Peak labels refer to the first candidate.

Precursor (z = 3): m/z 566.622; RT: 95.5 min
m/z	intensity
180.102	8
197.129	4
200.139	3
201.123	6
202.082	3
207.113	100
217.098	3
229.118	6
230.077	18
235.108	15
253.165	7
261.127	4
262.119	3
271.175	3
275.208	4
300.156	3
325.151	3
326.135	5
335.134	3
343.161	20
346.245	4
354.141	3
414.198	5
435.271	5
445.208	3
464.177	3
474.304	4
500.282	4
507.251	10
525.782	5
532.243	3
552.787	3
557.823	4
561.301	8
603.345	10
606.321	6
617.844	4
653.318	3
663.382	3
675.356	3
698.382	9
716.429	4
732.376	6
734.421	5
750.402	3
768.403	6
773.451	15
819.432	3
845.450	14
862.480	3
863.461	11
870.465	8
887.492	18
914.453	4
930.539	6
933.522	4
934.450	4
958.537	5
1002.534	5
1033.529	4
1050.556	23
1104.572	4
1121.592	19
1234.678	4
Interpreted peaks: 200.139 = int(AK), 201.123 = int(DL-28), 202.082 = int(ND-28), 207.113 = a2, 217.098 = b2-18, 229.118 = int(DL), 230.077 = int(ND), 235.108 = b2, 262.119 = int(FN), 275.208 = y2, 300.156 = int(DLA), 335.134 = int(YNG), 343.161 = int(NDL), 346.245 = y3, 414.198 = int(NDLA), 464.177 = b4, 474.304 = y4, 525.782 = y9^2, 552.787 = y10-17^2, 561.301 = y10^2, 603.345 = y5, 617.844 = y11^2, 675.356 = y12^2, 716.429 = y6, 732.376 = y13^2, 773.451 = y7, 870.465 = y8-17, 887.492 = y8, 1033.529 = y9-17, 1050.556 = y9, 1104.572 = y10-17, 1121.592 = y10, 1234.678 = y11
Hits:
  SFNDLAYNGLEQAKK	very strong, 99%
Molecular formula: C75H116N20O25
Theoretical neutral mass: 1696.8420 Da
Share of listed intensity explained: 68%
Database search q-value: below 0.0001
Protein: Basic membrane protein A (bmpA, Q8KDL1)
Protein positions: 56-70
Neutral mass: 1696.844 Da
Order not fixed by the main ion series: S1-F2

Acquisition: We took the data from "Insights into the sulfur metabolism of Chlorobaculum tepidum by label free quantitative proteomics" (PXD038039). Taxon: Chlorobaculum tepidum TLS. Proteins were proteolysed with trypsin. MS2 fragmentation method: HCD.